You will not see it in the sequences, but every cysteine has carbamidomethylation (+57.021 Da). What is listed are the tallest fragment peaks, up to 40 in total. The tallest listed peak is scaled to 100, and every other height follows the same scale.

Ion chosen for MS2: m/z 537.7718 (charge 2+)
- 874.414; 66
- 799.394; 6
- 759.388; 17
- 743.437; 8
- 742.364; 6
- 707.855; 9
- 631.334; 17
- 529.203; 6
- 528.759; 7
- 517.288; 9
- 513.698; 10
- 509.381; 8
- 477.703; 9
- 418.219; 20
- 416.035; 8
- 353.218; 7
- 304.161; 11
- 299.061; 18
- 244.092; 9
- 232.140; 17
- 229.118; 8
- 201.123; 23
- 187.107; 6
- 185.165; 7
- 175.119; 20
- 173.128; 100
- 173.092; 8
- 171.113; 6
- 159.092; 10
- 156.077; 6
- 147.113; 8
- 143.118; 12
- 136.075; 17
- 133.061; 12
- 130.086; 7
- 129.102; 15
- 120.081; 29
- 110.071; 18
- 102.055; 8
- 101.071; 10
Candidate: SIDQNVWGR
Reliability: 99%
Modified residues: none; Chemical formula: C46H71N15O15; Bonds covered: 7 of 8; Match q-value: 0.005; From protein: Argininosuccinate synthase (argG, P9WPW7); Residues: 175-183; Organism: Mycobacterium tuberculosis; Termini: one end was not made by the enzyme
What each peak is: 173.128 [a2]; 874.414 [y7]; 201.123 [b2]; 418.219 [y3]; 175.119 [y1]; 759.388 [y6]; 232.140 [y2]; 631.334 [y5]; 101.071 [imm(Q)]; 159.092 [imm(W)]; 517.288 [y4]; 244.092 [int. DQ]; 229.118 [int. ID]; 528.759 [precursor-H2O²⁺]; 742.364 [y6-NH3]

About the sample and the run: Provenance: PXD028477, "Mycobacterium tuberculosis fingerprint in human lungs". Species in the dataset: Homo sapiens and Mycobacterium tuberculosis H37Rv. The sample: material: exhaled breath condensate; extract: total protein, trypsin digest. Protein cleavage by trypsin. The mass spectrometer used for acquisition was Q Exactive HF-X.